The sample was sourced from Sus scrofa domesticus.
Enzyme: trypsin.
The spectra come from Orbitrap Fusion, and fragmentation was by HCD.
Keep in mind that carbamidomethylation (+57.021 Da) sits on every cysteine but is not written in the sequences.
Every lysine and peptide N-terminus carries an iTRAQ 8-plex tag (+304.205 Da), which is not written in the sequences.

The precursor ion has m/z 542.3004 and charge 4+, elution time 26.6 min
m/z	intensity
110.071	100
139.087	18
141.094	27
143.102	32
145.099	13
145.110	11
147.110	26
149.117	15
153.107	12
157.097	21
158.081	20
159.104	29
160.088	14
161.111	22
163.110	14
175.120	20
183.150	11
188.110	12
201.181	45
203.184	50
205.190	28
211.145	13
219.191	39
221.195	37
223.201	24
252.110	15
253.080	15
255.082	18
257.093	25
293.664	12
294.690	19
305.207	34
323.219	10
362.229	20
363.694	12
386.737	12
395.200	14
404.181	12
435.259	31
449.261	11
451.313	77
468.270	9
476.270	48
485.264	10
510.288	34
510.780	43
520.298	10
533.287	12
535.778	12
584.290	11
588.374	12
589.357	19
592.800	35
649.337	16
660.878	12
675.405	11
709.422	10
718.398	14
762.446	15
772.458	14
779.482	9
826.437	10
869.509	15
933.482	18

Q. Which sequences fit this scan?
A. {"GNIETNHNLPPSHK": "secure, 99%"}

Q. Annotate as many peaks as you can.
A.
451.313 → y1+ +K
588.374 → y2+ +H
294.690 → y2++
675.405 → y3+ +S
772.458 → y4+ +P
386.737 → y4++
869.509 → y5+ +P
435.259 → y5++
362.229 → b1+ +G
476.270 → b2+ +N
589.357 → b3+ +I
718.398 → b4+ +E
933.482 → b6+ +TN
535.778 → b7++ +H
592.800 → b8++ +N
649.337 → b9++ +L
584.290 → b8-NH3++
110.071 → immonium H

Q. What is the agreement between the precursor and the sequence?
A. The calculated m/z equals 542.3023; accordingly, the error equals -3.6 ppm.

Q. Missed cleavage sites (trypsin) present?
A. Zero missed sites.

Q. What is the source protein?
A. Isocitric dehydrogenase subunit gamma (A0A8D0V275), residues 160 to 173 (shared; other genes: 11).

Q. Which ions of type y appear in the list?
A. y1, y2, y3, y4 and y5.